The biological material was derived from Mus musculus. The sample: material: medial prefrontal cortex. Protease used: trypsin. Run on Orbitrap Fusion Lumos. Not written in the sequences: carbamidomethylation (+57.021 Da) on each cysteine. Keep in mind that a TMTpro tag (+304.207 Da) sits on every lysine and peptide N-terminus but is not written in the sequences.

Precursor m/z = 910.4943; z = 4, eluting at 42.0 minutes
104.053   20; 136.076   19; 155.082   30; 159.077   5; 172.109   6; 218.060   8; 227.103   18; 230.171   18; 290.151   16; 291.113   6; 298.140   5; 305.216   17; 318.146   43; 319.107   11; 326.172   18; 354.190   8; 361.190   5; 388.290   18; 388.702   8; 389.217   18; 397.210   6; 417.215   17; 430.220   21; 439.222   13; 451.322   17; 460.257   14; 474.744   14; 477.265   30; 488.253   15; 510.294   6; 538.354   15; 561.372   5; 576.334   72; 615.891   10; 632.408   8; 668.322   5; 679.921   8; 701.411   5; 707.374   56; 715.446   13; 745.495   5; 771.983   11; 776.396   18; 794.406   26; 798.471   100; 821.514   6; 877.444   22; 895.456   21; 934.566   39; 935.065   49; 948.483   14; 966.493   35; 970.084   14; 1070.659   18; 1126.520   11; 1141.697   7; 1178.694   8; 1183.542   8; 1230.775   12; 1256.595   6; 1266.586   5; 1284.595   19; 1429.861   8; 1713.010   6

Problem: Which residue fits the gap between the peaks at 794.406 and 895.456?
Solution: A gap of 101.050 fits threonine (T), residue mass 101.048.

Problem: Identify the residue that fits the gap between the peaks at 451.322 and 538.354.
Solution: Spacing 87.032 -> serine (S), residue mass 87.032.

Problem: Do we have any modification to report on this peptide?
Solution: No reportable modification.

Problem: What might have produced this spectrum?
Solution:
* GDVMSTACGTPGYVAPEVLAQKPYSK	0.99

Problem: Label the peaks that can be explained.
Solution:
immonium M 104.053
immonium Y 136.076
internal-PG 155.082
internal-GT 159.077
internal-CG 218.060
internal-PE 227.103
internal-APE 298.140
whole tag 305.216
internal-PGY 318.146
internal-CGT 319.107
internal-PEV 326.172
internal-VAPE 397.210
internal-PGYV 417.215
y1 451.322
b2 477.265
internal-PGYVA 488.253
internal-PEVLA 510.294
y2 538.354
internal-QK 561.372
b3 576.334
y5²⁺ 615.891
internal-AQK 632.408
y6²⁺ 679.921
b4 707.374
y7²⁺ 715.446
internal-LAQK 745.495
y8²⁺ 771.983
b5-H2O 776.396
b5 794.406
y4 798.471
y9²⁺ 821.514
b6-H2O 877.444
b6 895.456
y11²⁺ 934.566
y11²⁺+i 935.065
b7-H2O 948.483
b7 966.493
y12²⁺ 970.084
b8 1126.520
b9 1183.542
y5 1230.775
a10 1256.595
b10-H2O 1266.586
b10 1284.595
y7 1429.861

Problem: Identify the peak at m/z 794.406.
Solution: m/z 794.406 corresponds to b5, i.e. the first 5 residues (GDVMS), charge 1+.

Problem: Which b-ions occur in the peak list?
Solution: b2, b3, b4, b5, b6, b7, b8, b9 and b10.

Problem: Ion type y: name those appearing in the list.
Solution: y1, y2, y4, y5, y6, y7, y8, y9, y11 and y12.